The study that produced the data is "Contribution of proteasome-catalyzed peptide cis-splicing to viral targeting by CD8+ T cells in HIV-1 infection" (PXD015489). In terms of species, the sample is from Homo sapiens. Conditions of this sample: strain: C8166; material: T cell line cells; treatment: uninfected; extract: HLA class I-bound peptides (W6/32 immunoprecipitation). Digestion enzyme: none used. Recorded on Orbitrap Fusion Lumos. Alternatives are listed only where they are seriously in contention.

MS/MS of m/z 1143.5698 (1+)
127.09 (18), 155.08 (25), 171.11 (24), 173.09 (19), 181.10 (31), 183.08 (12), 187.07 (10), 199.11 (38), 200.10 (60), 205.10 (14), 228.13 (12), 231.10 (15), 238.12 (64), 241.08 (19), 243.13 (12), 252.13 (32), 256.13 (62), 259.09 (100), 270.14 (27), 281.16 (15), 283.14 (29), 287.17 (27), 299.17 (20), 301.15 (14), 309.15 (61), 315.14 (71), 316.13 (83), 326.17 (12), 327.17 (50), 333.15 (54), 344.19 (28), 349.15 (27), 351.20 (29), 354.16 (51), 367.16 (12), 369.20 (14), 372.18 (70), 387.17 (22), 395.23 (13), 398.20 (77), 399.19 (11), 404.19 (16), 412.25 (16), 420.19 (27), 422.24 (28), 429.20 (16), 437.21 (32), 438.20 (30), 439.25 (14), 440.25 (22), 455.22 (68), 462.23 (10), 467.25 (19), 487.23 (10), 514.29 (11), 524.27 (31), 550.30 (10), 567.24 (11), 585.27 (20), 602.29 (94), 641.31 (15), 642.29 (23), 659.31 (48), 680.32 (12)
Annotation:
  205.10 y1
  333.15 y2
  404.19 y3
  602.29 y5
  659.31 y6
  259.09 b2
  372.18 b3
  315.14 y2-H2O
  487.23 y4-H2O
  585.27 y5-NH3
  641.31 y6-H2O
  642.29 y6-NH3
  524.27 b5-H2O
  231.10 a2
  238.12 int. GPT-H2O
  252.13 int. PTA-H2O
  256.13 int. GPT
  270.14 int. PTA
  283.14 int. TAQ-H2O
  301.15 int. TAQ
  327.17 int. GPTA
  398.20 int. PTAQ
Interpretation: EELLGPTAQW, 99%
Mods: none
Molecular formula: C52H78N12O17
Mass error: +1.5 ppm
Matched intensity: 48%
Bonds covered: 7 of 9
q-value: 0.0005
From protein: Lymphocyte-specific protein 1 (LSP1, P33241)
Order taken from the database: P6-T7